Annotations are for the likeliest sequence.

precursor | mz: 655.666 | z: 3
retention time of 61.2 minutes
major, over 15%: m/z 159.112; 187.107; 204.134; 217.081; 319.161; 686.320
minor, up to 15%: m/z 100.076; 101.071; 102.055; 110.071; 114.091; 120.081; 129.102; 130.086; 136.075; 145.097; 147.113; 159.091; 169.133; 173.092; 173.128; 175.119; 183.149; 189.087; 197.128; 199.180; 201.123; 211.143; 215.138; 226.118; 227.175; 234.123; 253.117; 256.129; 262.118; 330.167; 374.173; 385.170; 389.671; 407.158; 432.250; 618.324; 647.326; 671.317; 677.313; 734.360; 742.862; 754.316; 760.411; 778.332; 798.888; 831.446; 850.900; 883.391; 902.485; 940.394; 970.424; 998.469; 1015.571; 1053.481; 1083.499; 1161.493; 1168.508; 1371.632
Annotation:
175.12  y1
647.33  y5
760.41  y6
831.45  y7
902.49  y8
1015.57  y9
798.89  y14^2
173.09  b2
145.10  a2
102.06  imm E
110.07  imm H
159.09  imm W
Matches:
1. ATPVEGEEHLAALTAWNR, 90%
PTMs: none
Calculated monoisotopic mass: 1963.9752 Da
Explained intensity: 13%
Cleavages seen: 8 of 17
Source protein: carnitine O-palmitoyltransferase (whd, Q9V3K9)
Protein positions: 370-387

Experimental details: Species: Drosophila melanogaster. The sample was digested using trypsin. Run on Q Exactive, fragmented with HCD.